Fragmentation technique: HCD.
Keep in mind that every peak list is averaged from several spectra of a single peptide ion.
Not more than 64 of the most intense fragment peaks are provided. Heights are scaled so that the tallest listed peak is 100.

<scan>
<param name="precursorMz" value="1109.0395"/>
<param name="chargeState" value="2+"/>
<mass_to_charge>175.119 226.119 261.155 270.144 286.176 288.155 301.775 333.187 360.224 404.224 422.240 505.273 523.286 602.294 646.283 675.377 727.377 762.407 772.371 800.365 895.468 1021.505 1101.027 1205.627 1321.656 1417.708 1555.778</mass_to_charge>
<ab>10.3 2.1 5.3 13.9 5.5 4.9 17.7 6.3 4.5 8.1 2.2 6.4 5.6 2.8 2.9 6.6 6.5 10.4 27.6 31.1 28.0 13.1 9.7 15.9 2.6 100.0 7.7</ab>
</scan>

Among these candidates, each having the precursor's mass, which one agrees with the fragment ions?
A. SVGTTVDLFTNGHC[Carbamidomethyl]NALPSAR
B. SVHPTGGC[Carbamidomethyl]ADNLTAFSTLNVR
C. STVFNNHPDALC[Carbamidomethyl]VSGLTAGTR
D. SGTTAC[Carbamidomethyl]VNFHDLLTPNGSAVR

Candidate C. Series b and y, matched ions: 3 for A, 1 for B, 11 for C and 1 for D.

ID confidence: very high, 99%
Peak annotations:
mz,ion
175.119,y1
270.144,b3-H2O
286.176,internal-LTA
288.155,b3
333.187,y3
404.224,y4
505.273,y5
646.283,b6-NH3
675.377,y7
762.407,y8
772.371,a7
800.365,b7
1021.505,y10
1205.627,y12
1417.708,y14